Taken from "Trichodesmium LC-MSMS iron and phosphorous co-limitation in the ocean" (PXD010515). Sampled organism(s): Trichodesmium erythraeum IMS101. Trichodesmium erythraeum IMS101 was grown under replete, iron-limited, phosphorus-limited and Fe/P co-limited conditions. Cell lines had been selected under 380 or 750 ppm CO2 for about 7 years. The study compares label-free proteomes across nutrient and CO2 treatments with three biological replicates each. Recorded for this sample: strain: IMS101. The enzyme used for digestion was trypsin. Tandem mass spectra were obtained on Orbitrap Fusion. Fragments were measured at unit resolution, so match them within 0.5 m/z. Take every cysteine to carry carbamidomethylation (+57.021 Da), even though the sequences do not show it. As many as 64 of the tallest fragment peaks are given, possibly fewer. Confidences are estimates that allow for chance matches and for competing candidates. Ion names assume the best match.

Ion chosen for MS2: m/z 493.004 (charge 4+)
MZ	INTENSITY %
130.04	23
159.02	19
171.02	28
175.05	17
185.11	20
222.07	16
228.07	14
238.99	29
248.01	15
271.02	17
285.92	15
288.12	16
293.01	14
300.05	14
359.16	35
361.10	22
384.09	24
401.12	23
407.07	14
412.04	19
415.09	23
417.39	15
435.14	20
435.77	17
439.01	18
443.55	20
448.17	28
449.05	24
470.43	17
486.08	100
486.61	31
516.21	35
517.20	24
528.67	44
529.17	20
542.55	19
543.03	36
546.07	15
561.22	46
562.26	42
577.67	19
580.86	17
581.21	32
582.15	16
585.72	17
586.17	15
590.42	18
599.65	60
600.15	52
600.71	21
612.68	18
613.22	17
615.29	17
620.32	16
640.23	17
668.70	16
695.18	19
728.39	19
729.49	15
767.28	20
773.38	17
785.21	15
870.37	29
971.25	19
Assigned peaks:
248.01 y2+
448.17 y4+
561.22 y5+
443.55 y8++
695.18 y12++
581.21 b5+
767.28 b6+
384.09 b6++
971.25 b8+
486.08 b8++
543.03 b9++
599.65 b10++
130.04 y1-NH3+
359.16 a3+
528.67 y10++ or y14+++
159.02 immonium W
582.15 b5+ isotope
First choice: DRDGHWFGINPLLAETK - confident
PTMs: none
Elemental formula: C89H133N25O26
Calculated monoisotopic mass: 1967.9854 Da
Explained intensity: 37%
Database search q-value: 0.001
Protein: KAP NTPase domain-containing protein (Tery_3770, Q10Y56)
Protein positions: 427-443
Species: Trichodesmium erythraeum
Observed mass: 1967.987 Da
Stretches of unproven order: D1-H5, F7-G8, P11-L12, A14-E15, T16-K17